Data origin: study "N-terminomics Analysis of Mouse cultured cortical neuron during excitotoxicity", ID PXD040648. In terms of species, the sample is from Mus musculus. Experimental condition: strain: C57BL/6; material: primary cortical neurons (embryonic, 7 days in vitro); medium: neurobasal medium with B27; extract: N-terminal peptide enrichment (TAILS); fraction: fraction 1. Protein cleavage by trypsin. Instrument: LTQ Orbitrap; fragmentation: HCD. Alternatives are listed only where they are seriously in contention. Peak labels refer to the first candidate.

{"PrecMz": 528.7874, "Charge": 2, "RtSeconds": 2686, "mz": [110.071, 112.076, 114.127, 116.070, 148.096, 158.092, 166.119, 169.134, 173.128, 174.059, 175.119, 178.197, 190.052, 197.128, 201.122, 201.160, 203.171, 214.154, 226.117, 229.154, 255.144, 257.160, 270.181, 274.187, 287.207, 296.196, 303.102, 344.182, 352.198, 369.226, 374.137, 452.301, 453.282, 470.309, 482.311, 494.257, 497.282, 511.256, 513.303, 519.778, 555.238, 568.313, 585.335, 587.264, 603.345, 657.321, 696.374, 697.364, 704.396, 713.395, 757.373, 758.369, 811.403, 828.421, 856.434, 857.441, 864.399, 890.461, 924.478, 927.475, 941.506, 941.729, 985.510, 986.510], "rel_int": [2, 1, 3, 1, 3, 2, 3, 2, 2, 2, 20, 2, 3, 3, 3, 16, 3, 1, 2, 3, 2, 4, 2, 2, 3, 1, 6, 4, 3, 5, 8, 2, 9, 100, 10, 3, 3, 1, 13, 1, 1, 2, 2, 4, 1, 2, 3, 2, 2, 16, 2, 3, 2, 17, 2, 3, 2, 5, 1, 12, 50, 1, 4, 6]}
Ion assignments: b1 at 116.07, y1-NH3 at 158.09, PV-CO internal at 169.13, y1 at 175.12, PV internal at 197.13, a2 at 201.16, b2 at 229.15, y2-NH3 at 257.16, y2 at 274.19, PVV internal at 296.20, b3 at 344.18, y4-H2O at 452.30, y4-NH3 at 453.28, y4 at 470.31, parent-H2O^2 at 519.78, y5-NH3 at 568.31, y5 at 585.34, b5 at 587.26, y6-NH3 at 696.37, y6 at 713.40, y7 at 828.42, y8-NH3 at 924.48, y8 at 941.51
Possible peptides: {"[Dimethyl]-SLDQDPVVR": "fairly confident"}
Molecular formula: C45H77N13O16
Theoretical neutral mass: 1055.5611 Da
Matched intensity: 65%
Cleavages seen: 7 of 8
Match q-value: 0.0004
Source protein: Heat shock protein 105 kDa (Hsph1, Q61699)
Position in protein: 774-782
Precursor neutral mass: 1055.560 Da
Residues whose order the peaks leave open: P6-V7